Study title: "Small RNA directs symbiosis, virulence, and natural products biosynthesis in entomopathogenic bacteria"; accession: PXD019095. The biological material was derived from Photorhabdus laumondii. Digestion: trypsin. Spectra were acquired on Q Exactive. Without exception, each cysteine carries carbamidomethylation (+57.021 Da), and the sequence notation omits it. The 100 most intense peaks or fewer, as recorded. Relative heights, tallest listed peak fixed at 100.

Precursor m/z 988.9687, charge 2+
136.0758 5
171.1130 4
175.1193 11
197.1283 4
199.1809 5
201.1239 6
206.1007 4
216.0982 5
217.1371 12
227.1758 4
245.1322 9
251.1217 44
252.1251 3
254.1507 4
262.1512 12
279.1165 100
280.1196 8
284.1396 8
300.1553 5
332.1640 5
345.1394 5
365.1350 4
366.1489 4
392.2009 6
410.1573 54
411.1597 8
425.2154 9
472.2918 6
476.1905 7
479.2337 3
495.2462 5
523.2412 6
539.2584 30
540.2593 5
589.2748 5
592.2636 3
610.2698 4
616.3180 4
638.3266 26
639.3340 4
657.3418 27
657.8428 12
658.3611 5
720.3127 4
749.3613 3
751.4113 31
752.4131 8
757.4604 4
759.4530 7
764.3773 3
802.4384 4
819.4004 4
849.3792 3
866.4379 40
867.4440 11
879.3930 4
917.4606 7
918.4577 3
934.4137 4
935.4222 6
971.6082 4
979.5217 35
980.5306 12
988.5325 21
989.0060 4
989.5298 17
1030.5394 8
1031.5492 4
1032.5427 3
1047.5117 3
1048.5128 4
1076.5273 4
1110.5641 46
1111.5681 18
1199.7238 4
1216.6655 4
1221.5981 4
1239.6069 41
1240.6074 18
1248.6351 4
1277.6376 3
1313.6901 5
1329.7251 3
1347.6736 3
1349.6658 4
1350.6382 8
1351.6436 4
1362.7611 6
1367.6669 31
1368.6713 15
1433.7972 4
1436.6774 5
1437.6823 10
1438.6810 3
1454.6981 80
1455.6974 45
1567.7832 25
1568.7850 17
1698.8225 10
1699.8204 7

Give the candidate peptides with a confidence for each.
1) MFMLSQEMLDIVNYSR (high)

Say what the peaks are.
imm(Y) 136.08
y_1 175.12
int. LS 201.12
int. SQ 216.10
int. ML-CO 217.14
int. ML 245.13
a_2 251.12
a_2 13C 252.13
y_2 262.15
b_2 279.12
b_2 13C 280.12
int. MLS 332.16
int. SQE 345.14
int. FML 392.20
b_3 410.16
b_3 13C 411.16
y_3 425.22
int. FMLS 479.23
a_4 495.25
b_4 523.24
y_4 539.26
y_4 13C 540.26
b_5-H2O 592.26
b_5 610.27
y_5 638.33
y_5 13C 639.33
y_6 751.41
y_6 13C 752.41
y_7 866.44
y_7 13C 867.44
y_8 979.52
y_8 13C 980.53
y_9 1110.56
y_9 13C 1111.57
y_10-H2O 1221.60
y_10 1239.61
y_10 13C 1240.61
y_11-H2O 1349.67
y_11-NH3 1350.64
y_11-NH3 13C 1351.64
y_11 1367.67
y_11 13C 1368.67
y_12-H2O 1436.68
y_12-NH3 1437.68
y_12-NH3 13C 1438.68
y_12 1454.70
y_12 13C 1455.70
y_13 1567.78
y_13 13C 1568.79
y_14 1698.82
y_14 13C 1699.82